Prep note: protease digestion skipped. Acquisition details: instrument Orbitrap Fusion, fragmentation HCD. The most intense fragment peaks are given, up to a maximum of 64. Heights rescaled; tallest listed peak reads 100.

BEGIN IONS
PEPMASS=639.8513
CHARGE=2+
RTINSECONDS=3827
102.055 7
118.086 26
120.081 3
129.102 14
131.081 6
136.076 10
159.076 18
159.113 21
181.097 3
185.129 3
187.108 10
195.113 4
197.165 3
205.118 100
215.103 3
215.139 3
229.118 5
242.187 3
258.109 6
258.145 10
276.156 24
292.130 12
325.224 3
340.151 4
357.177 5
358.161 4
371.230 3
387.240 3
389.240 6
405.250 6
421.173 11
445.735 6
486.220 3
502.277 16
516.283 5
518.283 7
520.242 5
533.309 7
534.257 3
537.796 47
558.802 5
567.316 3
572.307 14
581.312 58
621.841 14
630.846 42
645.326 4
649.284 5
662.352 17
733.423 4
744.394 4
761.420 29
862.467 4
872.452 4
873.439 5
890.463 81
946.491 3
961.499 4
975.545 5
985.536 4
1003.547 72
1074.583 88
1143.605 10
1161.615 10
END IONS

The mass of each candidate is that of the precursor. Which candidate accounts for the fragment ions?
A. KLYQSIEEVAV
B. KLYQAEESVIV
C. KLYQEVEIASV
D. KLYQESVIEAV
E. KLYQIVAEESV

Candidate C, KLYQEVEIASV.

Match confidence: 99%
Annotation: 102.055 E immonium; 118.086 y1; 131.081 internal AS-CO; 136.076 Y immonium; 159.076 internal AS; 185.129 internal IA; 187.108 y2-H2O; 205.118 y2; 229.118 internal EV; 242.187 b2; 258.109 internal QE; 258.145 y3-H2O; 276.156 y3; 292.130 internal YQ; 340.151 internal EVE-H2O; 357.177 internal QEV; 358.161 internal EVE; 371.230 y4-H2O; 387.240 b3-H2O; 389.240 y4; 405.250 b3; 421.173 internal YQE; 445.735 b7++; 486.220 internal QEVE; 502.277 b8++; 516.283 b4-NH3; 518.283 y5; 520.242 internal YQEV; 533.309 b4; 534.257 internal LYQE; 537.796 b9++; 572.307 b10-H2O++; 581.312 b10++; 630.846 p-H2O++; 645.326 b5-NH3; 662.352 b5; 733.423 a6; 744.394 b6-NH3; 761.420 b6; 862.467 a7; 872.452 b7-H2O; 873.439 b7-NH3; 890.463 b7; 985.536 b8-H2O; 1003.547 b8; 1074.583 b9; 1143.605 b10-H2O; 1161.615 b10